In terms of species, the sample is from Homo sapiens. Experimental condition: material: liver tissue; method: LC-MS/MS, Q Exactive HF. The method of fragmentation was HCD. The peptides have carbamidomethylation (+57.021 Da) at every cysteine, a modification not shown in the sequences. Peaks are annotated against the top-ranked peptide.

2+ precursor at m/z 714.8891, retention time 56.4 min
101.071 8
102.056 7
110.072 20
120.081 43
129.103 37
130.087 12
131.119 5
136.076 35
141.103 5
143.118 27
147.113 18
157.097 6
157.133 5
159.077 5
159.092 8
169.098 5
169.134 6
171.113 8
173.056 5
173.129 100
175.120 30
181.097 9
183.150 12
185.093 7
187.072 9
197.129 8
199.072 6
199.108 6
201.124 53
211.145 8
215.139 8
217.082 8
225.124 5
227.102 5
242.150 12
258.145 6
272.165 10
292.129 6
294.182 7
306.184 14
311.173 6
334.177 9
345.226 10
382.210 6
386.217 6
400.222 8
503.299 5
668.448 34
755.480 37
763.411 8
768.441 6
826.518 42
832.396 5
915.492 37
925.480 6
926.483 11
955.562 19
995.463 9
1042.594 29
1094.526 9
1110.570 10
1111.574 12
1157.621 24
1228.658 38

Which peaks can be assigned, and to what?
173.13 = a2, 201.12 = b2, 826.52 = y8, 1228.66 = y12, 755.48 = y7, 668.45 = y6, 175.12 = y1, 1042.59 = y10, 143.12 = internal AV-CO, 1157.62 = y11, 955.56 = y9, 183.15 = internal PL-CO, 272.17 = b3, 345.23 = y3, 187.07 = internal AD, 217.08 = internal SE, 171.11 = internal AV, 211.15 = internal PL, 185.09 = internal SP, 102.06 = imm E, 199.07 = internal SE-H2O, 157.10 = internal SP-CO, 159.08 = internal AS

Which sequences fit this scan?
SIADSEASPLLAVR
Match probability: 0.99
Likely interfering peptide: SLGAAIPTVDLQSR, charge 2, m/z 714.39; its peaks: 258.15 = b3, 400.22 = b5, 503.30 = y4, 915.49 = y8